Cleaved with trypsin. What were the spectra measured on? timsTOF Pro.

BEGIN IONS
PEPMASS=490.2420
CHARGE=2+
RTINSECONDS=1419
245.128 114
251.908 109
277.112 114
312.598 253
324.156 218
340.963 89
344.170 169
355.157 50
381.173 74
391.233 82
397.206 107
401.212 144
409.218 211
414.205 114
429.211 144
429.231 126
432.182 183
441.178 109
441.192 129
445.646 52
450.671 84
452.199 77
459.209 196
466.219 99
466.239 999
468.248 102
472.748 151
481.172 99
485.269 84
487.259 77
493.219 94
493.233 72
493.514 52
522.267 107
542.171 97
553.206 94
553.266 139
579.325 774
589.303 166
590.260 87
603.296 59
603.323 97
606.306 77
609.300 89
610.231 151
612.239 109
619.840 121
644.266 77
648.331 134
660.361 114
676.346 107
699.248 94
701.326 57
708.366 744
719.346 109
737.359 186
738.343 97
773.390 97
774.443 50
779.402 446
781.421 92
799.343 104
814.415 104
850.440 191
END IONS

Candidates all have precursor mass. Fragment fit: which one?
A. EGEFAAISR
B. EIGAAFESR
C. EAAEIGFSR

C, namely EAAEIGFSR.

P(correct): 90%
Fragment assignments: 409.218: y(3), 466.239: y(4), 553.266: b(6)-H2O, 579.325: y(5), 708.366: y(6), 779.402: y(7), 850.440: y(8)